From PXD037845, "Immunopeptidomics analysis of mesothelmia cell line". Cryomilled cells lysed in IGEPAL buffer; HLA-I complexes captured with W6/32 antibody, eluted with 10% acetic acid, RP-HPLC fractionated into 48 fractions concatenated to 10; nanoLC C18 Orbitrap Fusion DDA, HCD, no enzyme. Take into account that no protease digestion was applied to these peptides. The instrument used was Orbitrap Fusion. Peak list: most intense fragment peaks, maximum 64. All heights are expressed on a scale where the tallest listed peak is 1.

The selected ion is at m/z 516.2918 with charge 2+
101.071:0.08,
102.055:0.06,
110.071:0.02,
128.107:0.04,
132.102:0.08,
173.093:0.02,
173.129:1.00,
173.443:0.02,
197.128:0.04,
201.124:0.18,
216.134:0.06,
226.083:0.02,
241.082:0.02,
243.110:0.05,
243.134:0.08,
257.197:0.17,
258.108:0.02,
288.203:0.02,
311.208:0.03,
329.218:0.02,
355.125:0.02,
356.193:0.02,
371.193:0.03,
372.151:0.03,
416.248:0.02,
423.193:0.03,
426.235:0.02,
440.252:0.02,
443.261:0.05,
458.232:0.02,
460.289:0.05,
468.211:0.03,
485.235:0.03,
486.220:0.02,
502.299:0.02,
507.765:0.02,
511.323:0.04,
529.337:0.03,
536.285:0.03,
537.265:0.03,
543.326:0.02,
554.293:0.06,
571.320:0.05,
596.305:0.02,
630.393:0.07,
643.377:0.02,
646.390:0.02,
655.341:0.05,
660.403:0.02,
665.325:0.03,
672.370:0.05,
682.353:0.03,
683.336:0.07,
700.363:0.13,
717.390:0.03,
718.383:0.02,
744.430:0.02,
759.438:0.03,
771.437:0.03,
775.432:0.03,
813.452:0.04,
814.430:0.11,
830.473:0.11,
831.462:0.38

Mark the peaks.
{"101.071": "Q immonium", "102.055": "E immonium", "132.102": "y_1", "173.129": "a_2", "201.124": "b_2", "216.134": "internal SK", "243.110": "internal NQ", "243.134": "y_2-H2O", "258.108": "internal QE", "311.208": "internal SKL-H2O", "329.218": "internal SKL", "356.193": "internal LNQ", "371.193": "y_3-H2O", "372.151": "internal NQE", "416.248": "b_4", "443.261": "internal SKLN", "485.235": "y_4-H2O", "486.220": "y_4-NH3", "511.323": "b_5-H2O", "529.337": "b_5", "643.377": "b_6", "744.430": "y_6", "771.437": "b_7", "813.452": "y_7-H2O", "814.430": "y_7-NH3", "831.462": "y_7"}

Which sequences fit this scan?
  TVSKLNQEI (99%)
Probably mixed in: TVAEKVDRL [z=2] - y_2 288.203, y_4 502.299, y_5 630.393, y_6 759.438, y_7 830.473